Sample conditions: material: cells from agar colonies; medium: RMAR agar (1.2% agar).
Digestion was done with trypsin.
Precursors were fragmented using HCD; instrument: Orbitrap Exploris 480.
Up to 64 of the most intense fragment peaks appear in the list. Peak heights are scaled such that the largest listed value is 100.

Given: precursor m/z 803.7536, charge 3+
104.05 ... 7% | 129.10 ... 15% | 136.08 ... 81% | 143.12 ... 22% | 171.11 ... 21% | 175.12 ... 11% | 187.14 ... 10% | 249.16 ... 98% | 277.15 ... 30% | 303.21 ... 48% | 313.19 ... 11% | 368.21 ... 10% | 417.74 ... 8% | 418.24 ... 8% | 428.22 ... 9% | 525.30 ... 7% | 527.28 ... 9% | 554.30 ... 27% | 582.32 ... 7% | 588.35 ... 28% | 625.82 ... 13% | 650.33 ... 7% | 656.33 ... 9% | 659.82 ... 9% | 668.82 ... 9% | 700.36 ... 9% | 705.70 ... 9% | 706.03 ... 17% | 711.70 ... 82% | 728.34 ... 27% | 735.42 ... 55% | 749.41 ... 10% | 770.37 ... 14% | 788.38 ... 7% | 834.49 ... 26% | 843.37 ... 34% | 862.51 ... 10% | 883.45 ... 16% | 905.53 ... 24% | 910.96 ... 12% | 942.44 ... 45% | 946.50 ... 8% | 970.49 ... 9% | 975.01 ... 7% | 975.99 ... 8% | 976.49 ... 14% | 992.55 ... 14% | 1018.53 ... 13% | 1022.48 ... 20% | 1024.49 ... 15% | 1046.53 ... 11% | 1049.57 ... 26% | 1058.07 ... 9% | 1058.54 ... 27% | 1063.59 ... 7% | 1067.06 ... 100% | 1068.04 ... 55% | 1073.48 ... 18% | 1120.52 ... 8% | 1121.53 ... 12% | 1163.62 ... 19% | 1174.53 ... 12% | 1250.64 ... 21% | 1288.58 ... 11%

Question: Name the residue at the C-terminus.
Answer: Arginine (R)

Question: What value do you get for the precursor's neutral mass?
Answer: 2408.239 Da, where the mass equals 3 times (m/z − 1.00728).

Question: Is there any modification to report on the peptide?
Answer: Modifications to report: none.

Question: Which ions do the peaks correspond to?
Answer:
136.08 immonium Y
143.12 AV-CO internal
171.11 AV internal
175.12 y1
249.16 a2
277.15 b2
303.21 y2
313.19 PSK internal
368.21 y6++
417.74 y7++
418.24 y3
525.30 y10++
527.28 PSKDV internal
582.32 y11++
588.35 y5
625.82 y12++
656.33 PSKDVE internal
700.36 b13-H2O++
711.70 y20+++
735.42 y6
788.38 b15++
834.49 y7
905.53 y8
910.96 y17++
975.01 y18++
992.55 y9
1018.53 y19++
1046.53 b9
1049.57 y10
1058.54 y20-NH3++
1067.06 y20++
1163.62 y11
1250.64 y12

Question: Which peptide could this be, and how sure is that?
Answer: YLPSKDVENLSNGSAVFGLDKR
P(correct): 0.99